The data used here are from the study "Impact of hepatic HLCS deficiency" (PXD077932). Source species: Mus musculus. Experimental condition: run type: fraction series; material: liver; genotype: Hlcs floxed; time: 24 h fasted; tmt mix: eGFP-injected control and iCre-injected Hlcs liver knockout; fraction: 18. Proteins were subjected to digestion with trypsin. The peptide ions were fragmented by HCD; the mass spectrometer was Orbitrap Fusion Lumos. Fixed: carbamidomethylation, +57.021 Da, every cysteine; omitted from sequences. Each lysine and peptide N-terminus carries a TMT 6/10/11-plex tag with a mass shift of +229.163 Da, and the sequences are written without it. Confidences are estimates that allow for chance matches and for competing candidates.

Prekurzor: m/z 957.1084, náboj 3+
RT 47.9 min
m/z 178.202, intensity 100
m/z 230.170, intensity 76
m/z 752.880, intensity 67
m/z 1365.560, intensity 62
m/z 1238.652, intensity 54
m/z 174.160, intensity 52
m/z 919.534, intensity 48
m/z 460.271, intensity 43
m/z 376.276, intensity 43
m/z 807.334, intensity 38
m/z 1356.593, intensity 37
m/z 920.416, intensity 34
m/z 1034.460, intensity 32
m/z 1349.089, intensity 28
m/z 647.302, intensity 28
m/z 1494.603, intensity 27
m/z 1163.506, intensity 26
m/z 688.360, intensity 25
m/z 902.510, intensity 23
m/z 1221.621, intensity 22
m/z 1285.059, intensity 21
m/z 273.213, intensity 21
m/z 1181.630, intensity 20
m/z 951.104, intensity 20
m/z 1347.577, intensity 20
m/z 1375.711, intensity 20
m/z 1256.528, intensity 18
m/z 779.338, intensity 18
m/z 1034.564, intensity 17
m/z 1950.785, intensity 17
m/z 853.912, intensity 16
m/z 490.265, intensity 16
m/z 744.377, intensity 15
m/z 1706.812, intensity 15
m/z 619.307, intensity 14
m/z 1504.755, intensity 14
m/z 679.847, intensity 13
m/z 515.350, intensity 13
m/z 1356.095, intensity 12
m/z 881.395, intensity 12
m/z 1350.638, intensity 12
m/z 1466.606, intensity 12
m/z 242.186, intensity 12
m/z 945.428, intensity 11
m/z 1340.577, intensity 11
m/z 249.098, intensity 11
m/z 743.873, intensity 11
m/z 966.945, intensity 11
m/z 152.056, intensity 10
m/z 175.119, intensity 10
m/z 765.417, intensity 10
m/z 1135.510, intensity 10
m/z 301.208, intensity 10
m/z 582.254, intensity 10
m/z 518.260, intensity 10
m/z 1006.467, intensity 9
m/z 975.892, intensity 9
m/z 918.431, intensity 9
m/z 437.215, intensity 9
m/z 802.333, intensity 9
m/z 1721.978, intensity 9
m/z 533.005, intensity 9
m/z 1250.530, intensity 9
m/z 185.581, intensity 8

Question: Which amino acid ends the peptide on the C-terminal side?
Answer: K = lysine.

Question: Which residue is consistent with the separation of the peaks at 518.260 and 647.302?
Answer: The observed gap, 129.042, agrees with the residue mass of glutamate (E), 129.043.

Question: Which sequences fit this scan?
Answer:
#1 AGCECLNESDEHGFDNCLRK (confidence 99%)

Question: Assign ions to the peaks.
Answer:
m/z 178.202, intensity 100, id unknown
m/z 230.170, intensity 76, id whole tag
m/z 752.880, intensity 67, id y10++
m/z 1365.560, intensity 62, id b10
m/z 1238.652, intensity 54, id y8
m/z 174.160, intensity 52, id unknown
m/z 919.534, intensity 48, id y5
m/z 460.271, intensity 43, id y5++
m/z 376.276, intensity 43, id y1
m/z 807.334, intensity 38, id b5
m/z 1356.593, intensity 37, id unknown
m/z 920.416, intensity 34, id b6
m/z 1034.460, intensity 32, id b7
m/z 1349.089, intensity 28, id unknown
m/z 647.302, intensity 28, id b4
m/z 1494.603, intensity 27, id b11
m/z 1163.506, intensity 26, id b8
m/z 688.360, intensity 25, id y9++
m/z 902.510, intensity 23, id y5-NH3
m/z 1221.621, intensity 22, id y8-NH3
m/z 1285.059, intensity 21, id y19++
m/z 273.213, intensity 21, id a1
m/z 1181.630, intensity 20, id y7
m/z 951.104, intensity 20, id p-H2O+++
m/z 1347.577, intensity 20, id unknown
m/z 1375.711, intensity 20, id y9
m/z 1256.528, intensity 18, id unknown
m/z 779.338, intensity 18, id a5
m/z 1034.564, intensity 17, id y6
m/z 1950.785, intensity 17, id b15
m/z 853.912, intensity 16, id y12++
m/z 490.265, intensity 16, id a3
m/z 744.377, intensity 15, id y10-H2O++ isotope
m/z 1706.812, intensity 15, id y12
m/z 619.307, intensity 14, id a4
m/z 1504.755, intensity 14, id y10
m/z 679.847, intensity 13, id y9-NH3++
m/z 515.350, intensity 13, id y2-NH3
m/z 1356.095, intensity 12, id unknown
m/z 881.395, intensity 12, id unknown
m/z 1350.638, intensity 12, id unknown
m/z 1466.606, intensity 12, id a11
m/z 242.186, intensity 12, id unknown
m/z 945.428, intensity 11, id unknown
m/z 1340.577, intensity 11, id unknown
m/z 249.098, intensity 11, id unknown
m/z 743.873, intensity 11, id y10-H2O++
m/z 966.945, intensity 11, id y14-NH3++
m/z 152.056, intensity 10, id unknown
m/z 175.119, intensity 10, id unknown
m/z 765.417, intensity 10, id unknown
m/z 1135.510, intensity 10, id a8
m/z 301.208, intensity 10, id b1
m/z 582.254, intensity 10, id unknown
m/z 518.260, intensity 10, id b3
m/z 1006.467, intensity 9, id a7
m/z 975.892, intensity 9, id b15++
m/z 918.431, intensity 9, id y13++
m/z 437.215, intensity 9, id unknown
m/z 802.333, intensity 9, id unknown
m/z 1721.978, intensity 9, id unknown
m/z 533.005, intensity 9, id unknown
m/z 1250.530, intensity 9, id b9
m/z 185.581, intensity 8, id unknown

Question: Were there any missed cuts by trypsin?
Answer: Missed after R19; count 1.

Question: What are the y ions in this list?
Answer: y1, y5, y6, y7, y8, y9, y10, y12, y13 and y19.